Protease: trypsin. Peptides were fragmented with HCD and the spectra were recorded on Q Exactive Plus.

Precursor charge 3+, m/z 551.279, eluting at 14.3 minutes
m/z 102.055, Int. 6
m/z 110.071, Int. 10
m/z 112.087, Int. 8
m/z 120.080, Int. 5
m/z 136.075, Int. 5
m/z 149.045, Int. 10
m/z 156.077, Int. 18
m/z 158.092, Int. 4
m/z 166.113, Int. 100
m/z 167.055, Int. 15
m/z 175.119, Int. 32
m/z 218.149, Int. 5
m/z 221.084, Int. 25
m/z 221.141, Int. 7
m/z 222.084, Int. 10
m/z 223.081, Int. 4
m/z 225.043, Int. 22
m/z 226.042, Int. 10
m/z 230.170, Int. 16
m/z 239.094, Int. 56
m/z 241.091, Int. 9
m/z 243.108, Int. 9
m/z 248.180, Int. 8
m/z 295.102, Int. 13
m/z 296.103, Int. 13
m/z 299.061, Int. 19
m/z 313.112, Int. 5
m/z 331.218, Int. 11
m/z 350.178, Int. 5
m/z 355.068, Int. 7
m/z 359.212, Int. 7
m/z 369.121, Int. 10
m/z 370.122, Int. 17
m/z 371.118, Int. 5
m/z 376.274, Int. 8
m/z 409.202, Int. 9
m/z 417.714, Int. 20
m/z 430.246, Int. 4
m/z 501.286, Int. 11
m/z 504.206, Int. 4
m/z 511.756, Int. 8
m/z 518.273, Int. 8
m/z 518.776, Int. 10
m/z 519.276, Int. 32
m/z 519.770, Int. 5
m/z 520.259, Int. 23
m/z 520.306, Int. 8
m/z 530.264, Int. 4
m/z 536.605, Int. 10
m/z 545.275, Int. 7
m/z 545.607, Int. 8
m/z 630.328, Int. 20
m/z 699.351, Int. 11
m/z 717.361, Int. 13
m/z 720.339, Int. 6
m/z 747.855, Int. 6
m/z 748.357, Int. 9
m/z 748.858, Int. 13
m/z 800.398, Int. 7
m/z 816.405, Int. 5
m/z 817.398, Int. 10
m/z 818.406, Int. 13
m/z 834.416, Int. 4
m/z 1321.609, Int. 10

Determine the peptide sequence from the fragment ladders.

The neutral mass is 1650.815 Da for the 3+ precursor at m/z 551.279.

The y series is read from the C-terminus and starts from water plus a proton (19.018):
y1 175.119: +156.101 = R
y2 331.218: +156.099 = R
y 834.416: +503.198 = residues left unassigned
How far from the last y ion to MH+? 817.41 = residues left unassigned

b ions, from the N-terminus, starting at a proton (1.007):
b1 359.212: +358.205 = E with the terminal +229.16
b2 430.246: +71.034 = A
b3 501.286: +71.040 = A
b4 630.328: +129.042 = E
b5 717.361: +87.033 = S
b6 818.406: +101.045 = T
b 1321.609: +503.203 = residues left unassigned
Interval from the last b ion to the full peptide (MH+ less H2O): 312.20 = perhaps R + R

Putting the steps together: (tmt)-EAAEST<gap 503.203>RR. This is not a full sequence.

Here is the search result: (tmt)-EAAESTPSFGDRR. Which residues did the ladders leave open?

503.203 = PSFGD (calculated 503.202)
The peptide's calculated mass is 1650.816 Da.

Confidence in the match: high
Peak identities: [(102.055, "E immonium"), (112.087, "R-NH3 immonium"), (120.080, "F immonium"), (158.092, "y1-NH3"), (166.113, "y2^2"), (175.119, "y1"), (230.170, "intact tag"), (331.218, "y2"), (359.212, "b1"), (409.202, "y7-NH3^2"), (417.714, "y7^2"), (430.246, "b2"), (501.286, "b3"), (504.206, "internal PSFGD"), (511.756, "y9^2"), (545.275, "prec-H2O^3"), (545.607, "prec-NH3^3"), (630.328, "b4"), (699.351, "b5-H2O"), (717.361, "b5"), (720.339, "y6-NH3"), (800.398, "b6-H2O"), (816.405, "y7-H2O"), (817.398, "y7-NH3"), (818.406, "b6"), (834.416, "y7"), (1321.609, "b11")]